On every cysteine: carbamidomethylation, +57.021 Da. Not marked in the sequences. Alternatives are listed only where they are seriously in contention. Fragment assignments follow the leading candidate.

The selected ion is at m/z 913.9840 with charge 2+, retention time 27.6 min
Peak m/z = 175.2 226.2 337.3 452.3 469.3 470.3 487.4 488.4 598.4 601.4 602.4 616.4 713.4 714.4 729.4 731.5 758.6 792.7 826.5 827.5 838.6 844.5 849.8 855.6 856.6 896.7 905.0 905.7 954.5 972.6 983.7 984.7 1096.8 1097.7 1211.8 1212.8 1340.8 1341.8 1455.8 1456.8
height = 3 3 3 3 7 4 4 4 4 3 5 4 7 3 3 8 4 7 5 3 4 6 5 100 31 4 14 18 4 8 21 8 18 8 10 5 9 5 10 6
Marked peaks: 175.2 [y(1)], 226.2 [b(2)-H2O], 469.3 [b(4)-H2O], 487.4 [b(4)], 488.4 [y(4)], 598.4 [b(5)-H2O], 602.4 [y(5)], 616.4 [b(5)], 713.4 [b(6)-H2O], 731.5 [b(6)], 758.6 [y(7)], 792.7 [y(14)^2], 826.5 [b(7)-H2O], 838.6 [y(8)-NH3], 844.5 [b(7)], 849.8 [y(15)^2], 855.6 [y(8)], 856.6 [y(8) M+1], 905.0 [prec-H2O^2], 954.5 [b(8)-H2O], 972.6 [b(8)], 983.7 [y(9)], 984.7 [y(9) M+1], 1096.8 [y(10)], 1097.7 [y(10) M+1], 1211.8 [y(11)], 1212.8 [y(11) M+1], 1340.8 [y(12)], 1341.8 [y(12) M+1], 1455.8 [y(13)], 1456.8 [y(13) M+1]
Proposed sequence: ENKDEDLKPGVNTLVR
Match probability: 99%
Modifications: none | Formula: C77H131N23O28 | Precursor mass error: +0.0 ppm | Explained intensity: 88% | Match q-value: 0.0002

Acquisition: Sample details: organism: enrichment culture (Acetobacterium wieringae and Comamonas sp.); material: cells; medium: H2/bicarbonate minimal medium; treatment: isoprene; time: 10 days. Protein digestion was performed with trypsin. Spectra from Orbitrap Fusion Lumos, fragmentation method HCD. MS2 resolution: low (0.5 m/z tolerance).